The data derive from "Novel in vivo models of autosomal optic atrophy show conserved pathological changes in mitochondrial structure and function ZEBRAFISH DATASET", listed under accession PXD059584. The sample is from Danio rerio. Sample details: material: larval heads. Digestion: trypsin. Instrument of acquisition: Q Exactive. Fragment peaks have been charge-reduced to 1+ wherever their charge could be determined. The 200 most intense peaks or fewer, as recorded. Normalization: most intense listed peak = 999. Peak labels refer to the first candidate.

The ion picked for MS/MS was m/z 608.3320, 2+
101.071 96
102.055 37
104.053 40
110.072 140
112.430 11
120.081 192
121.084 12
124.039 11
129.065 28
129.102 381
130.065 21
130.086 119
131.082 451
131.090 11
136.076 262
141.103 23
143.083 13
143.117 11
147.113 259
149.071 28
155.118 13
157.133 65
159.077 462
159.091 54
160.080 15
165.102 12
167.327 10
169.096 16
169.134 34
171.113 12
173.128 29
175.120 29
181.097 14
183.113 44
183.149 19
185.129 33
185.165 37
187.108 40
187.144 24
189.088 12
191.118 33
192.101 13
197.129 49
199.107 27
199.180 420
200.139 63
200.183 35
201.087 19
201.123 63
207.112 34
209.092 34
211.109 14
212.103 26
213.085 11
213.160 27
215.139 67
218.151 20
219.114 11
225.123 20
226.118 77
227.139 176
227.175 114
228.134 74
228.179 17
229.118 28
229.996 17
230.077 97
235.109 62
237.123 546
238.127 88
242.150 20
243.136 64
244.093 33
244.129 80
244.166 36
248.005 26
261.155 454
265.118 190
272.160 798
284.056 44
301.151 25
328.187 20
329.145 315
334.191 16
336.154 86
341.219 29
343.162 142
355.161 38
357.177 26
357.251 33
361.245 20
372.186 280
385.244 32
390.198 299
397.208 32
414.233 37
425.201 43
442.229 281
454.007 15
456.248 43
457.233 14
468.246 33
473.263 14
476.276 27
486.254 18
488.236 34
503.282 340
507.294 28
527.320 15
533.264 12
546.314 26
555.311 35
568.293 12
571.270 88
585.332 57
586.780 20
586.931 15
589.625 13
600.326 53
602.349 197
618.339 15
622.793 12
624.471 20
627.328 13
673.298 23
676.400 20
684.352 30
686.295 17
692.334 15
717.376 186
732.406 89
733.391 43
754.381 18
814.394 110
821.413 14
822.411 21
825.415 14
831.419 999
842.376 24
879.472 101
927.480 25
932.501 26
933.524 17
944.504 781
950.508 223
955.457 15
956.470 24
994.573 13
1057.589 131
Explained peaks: 102.055: E immonium, 129.102: y1-H2O, 130.086: y1-NH3, 131.082: a2, 131.090: y1-NH3 M+1, 147.113: y1, 157.133: internal-AI-CO, 159.077: b2, 160.080: b2 M+1, 185.129: internal-AI, 185.165: internal-VI-CO, 199.180: internal-II-CO, 200.139: internal-IN-CO, 200.183: internal-II-CO M+1, 213.160: internal-VI, 215.139: internal-IE-CO, 225.123: internal-IE-H2O, 227.175: internal-II, 228.134: internal-IN, 228.179: internal-II M+1, 230.077: internal-ND, 243.136: internal-IE, 244.093: internal-EN, 244.129: y2-NH3, 244.166: a3, 261.155: y2, 272.160: b3, 328.187: internal-DVI, 329.145: internal-NDV, 341.219: internal-IIN, 343.162: internal-IND, 357.177: internal-IEN, 357.251: a4, 372.186: y3-H2O, 385.244: b4, 390.198: y3, 442.229: internal-INDV, 456.248: internal-IIND, 486.254: y4-NH3, 503.282: y4, 602.349: y5, 717.376: y6, 814.394: y7-NH3, 831.419: y7, 927.480: y8-NH3, 944.504: y8, 1057.589: y9
Top hit: SAIINDVIENK
Certainty: confident, 99%
Monoisotopic mass: 1214.6507 Da
Precursor error: -1.0 ppm
Protein: Titin isoform X1 (ttn.2, A0AC58GHF7)
Neutral mass: 1214.649 Da
Order not shown by the fragments: S1-A2